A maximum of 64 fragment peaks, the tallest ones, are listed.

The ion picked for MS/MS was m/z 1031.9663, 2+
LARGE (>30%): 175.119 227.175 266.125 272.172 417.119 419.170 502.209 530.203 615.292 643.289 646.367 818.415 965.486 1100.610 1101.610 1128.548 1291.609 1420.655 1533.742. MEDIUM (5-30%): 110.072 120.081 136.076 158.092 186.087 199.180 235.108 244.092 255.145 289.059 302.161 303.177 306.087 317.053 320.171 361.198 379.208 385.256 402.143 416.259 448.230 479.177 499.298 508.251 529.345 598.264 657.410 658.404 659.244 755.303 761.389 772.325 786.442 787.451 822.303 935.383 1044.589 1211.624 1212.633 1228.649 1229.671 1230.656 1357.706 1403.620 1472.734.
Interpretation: IC[Trioxidation]HQIEYYFGDFNLPR (85%)
Modified residues: trioxidation on C2
Formula: C94H131N23O28S
Theoretical neutral mass: 2061.9255 Da
Share of listed intensity explained: 68%
Backbone bonds with an ion: 13 of 15
Protein: Lupus La protein (SSB, P05455)
Location: 17-32
Residues the ladder does not order: I1-H3
Explained peaks:
  272.172 y2
  530.203 b4
  1420.655 y11
  646.367 y5
  1128.548 y9
  965.486 y8
  1291.609 y10
  818.415 y7
  615.292 a5
  175.119 y1
  417.119 internal C[Trioxidation]HQ
  502.209 a4
  266.125 internal HQ
  643.289 b5
  1533.742 y12
  110.072 imm(H)
  120.081 imm(F)
  385.256 y3
  499.298 y4
  402.143 b3
  255.145 y2-NH3
  772.325 b6
  289.059 internal C[Trioxidation]H
  136.076 imm(Y)
  761.389 y6
  508.251 internal HQIE
  379.208 internal HQI
  1403.620 y11-NH3
  158.092 y1-NH3
  935.383 b7
  755.303 b6-NH3

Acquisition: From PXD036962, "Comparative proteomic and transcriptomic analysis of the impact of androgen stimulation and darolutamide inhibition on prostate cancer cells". The sample was taken from Homo sapiens. Protease for the digest: trypsin. Data were collected with HCD fragmentation on Q Exactive Plus.